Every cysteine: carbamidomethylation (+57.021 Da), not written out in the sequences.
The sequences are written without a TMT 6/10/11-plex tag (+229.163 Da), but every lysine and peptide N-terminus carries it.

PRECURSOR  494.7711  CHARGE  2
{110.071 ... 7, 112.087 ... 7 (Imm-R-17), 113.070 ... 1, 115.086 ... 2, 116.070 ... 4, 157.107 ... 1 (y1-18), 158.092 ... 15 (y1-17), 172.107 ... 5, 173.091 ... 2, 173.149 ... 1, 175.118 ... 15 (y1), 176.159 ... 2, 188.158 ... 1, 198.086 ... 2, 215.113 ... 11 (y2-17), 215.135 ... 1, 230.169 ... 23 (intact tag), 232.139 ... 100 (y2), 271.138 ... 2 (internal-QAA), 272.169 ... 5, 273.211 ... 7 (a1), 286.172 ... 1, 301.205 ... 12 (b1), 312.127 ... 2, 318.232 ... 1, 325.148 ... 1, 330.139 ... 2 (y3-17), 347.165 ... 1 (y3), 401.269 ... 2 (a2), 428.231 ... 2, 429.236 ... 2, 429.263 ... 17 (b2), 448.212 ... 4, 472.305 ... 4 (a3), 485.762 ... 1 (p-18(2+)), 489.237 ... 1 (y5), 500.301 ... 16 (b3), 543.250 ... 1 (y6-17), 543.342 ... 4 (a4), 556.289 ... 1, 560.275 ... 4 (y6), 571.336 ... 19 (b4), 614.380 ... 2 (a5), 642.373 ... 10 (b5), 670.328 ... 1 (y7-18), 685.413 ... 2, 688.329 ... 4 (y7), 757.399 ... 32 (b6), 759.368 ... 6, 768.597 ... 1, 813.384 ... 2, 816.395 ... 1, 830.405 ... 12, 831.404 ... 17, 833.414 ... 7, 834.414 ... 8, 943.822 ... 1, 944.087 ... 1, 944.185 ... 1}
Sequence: AQAAADGR
Certainty: firm, 99%
PTMs: only the fixed ones
Bonds covered: 7 of 7
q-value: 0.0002
Organism: Chlamydomonas reinhardtii
Observed mass: 987.528 Da

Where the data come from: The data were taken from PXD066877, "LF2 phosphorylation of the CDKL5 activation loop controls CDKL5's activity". Sampled organism(s): Chlamydomonas reinhardtii. Recorded for this sample: method: TMT 6-plex, Q Exactive Plus. Protease used: trypsin. The technique used to fragment the peptides was HCD.